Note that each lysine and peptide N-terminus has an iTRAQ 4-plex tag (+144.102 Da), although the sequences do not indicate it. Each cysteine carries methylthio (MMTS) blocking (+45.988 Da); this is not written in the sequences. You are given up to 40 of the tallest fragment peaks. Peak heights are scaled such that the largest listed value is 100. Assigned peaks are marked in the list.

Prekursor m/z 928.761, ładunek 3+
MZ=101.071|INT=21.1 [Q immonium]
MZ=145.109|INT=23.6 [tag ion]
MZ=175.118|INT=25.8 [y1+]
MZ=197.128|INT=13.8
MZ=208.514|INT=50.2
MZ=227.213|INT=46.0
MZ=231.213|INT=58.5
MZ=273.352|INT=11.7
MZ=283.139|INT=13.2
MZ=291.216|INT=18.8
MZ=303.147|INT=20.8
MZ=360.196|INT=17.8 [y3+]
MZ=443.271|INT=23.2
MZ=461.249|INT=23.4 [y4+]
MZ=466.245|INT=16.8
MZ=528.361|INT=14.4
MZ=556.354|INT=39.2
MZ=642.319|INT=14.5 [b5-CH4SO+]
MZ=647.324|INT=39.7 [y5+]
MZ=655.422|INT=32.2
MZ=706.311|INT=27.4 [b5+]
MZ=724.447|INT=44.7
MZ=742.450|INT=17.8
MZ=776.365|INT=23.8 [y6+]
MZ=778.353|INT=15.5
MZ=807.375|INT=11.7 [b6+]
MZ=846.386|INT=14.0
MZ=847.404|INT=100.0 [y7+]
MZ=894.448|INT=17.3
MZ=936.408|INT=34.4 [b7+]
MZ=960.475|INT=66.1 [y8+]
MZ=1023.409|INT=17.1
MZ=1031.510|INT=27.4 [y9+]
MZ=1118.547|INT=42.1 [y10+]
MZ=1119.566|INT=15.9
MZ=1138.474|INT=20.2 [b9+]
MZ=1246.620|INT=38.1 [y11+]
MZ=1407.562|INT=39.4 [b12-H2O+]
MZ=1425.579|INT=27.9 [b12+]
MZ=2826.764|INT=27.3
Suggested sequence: AVEM[Oxidation]DTESDGTEIQSALAEWTGQR
Certainty: 99%
Lower-ranked matches: none
PTMs: oxidation on M4
Chemical formula: C112[13C]3H182N31[15N]O46S
Calculated mass: 2783.2678 Da
Matched intensity: 54%
Bond coverage: 15 of 23
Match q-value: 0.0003
Observed mass: 2783.261 Da
Residues whose order the peaks leave open: A1-D5, S8-D9, G10-E12, G22-Q23

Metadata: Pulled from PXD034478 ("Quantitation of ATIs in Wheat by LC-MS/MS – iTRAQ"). Species listed for the study: Triticum aestivum and Triticum turgidum subsp. durum. Digestion was done with trypsin. Analysis was carried out on Q Exactive HF.